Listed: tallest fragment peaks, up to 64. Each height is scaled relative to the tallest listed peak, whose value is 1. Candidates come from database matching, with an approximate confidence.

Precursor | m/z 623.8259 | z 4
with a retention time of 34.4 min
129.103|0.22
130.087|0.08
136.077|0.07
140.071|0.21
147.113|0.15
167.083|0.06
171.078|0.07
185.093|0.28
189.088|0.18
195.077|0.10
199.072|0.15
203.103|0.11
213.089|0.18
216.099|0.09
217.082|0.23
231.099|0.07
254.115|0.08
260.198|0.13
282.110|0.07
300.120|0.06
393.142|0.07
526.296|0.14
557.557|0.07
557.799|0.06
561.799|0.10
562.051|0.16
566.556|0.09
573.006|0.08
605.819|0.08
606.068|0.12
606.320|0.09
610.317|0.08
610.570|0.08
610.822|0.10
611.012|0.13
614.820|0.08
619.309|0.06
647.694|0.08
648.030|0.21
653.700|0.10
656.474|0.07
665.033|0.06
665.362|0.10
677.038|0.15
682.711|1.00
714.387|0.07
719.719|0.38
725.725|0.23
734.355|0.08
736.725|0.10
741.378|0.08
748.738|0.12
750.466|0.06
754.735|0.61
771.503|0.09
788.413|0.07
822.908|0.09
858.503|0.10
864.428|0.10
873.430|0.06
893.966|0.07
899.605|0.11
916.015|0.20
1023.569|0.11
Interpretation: ETSESQDSEKENTKKDLLGIIK, probability 0.99
Chemical formula: C104H178N28O42; Matched intensity: 53%; Bonds covered: 13 of 21; Protein match: Small ribosomal subunit protein mS31 (MRPS31, Q92665); Species: Homo sapiens
Peak annotations: 129.103 y1-H2O+; 130.087 y1-NH3+; 147.113 y1+; 171.078 internal TS-H2O; 189.088 internal TS; 199.072 internal SE-H2O; 203.103 a2+; 213.089 b2-H2O+; 216.099 internal SQ; 217.082 internal SE; 231.099 b2+; 260.198 y2+; 300.120 b3-H2O+; 611.012 y16+++; 653.700 y17+++; 656.474 y6+; 682.711 y18+++; 725.725 y19+++; 750.466 y13++; 754.735 y20+++; 771.503 y7+; 788.413 y21+++; 858.503 y15++; 899.605 y8+; 916.015 y16++; 1023.569 y18++

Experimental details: The sample material stems from Homo sapiens. Enzyme: trypsin. The fragmentation method was HCD.